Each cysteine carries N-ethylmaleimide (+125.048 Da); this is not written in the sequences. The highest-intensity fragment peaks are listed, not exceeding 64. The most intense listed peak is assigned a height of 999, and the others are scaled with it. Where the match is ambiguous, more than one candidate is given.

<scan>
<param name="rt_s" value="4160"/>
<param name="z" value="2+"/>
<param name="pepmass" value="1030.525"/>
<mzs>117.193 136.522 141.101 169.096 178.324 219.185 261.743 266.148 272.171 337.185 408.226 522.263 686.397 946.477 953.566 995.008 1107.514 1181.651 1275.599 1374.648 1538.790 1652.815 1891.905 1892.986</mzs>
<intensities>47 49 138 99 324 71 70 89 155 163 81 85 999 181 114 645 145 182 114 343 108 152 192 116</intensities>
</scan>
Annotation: 686.397 [y6], 995.008 [y22++], 1374.648 [b17], 1181.651 [y12], 946.477 [y21++], 337.185 [b4], 272.171 [y2], 1652.815 [y18], 1107.514 [b14], 141.101 [a2], 953.566 [y9], 1275.599 [b16], 1538.790 [y16], 169.096 [b2], 266.148 [b3], 522.263 [b7], 408.226 [b5]
Plausible peptides:
#1 APPAAGGGGGWGGNPAVPAFVPR (prob. 99%)
Modifications: none; Calculated monoisotopic mass: 2059.0388 Da; Bond coverage: 11 of 22; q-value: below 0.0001; Protein: RNA helicase (FGENESH: predicted gene_2.381, A0A0K3CDW2); Protein positions: 57-79; Organism: Rhodotorula toruloides; Neutral mass: 2059.035 Da; Cleavage: one end was not made by the enzyme

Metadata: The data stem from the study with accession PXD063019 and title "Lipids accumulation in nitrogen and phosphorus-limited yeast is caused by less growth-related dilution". Species in the dataset: Yarrowia lipolytica and Rhodotorula toruloides. Sample details: strain: IFO0880; material: cells; method: label-free data-dependent acquisition, Orbitrap Fusion Lumos. Protein digestion was performed with trypsin. Fragment ions were generated by HCD.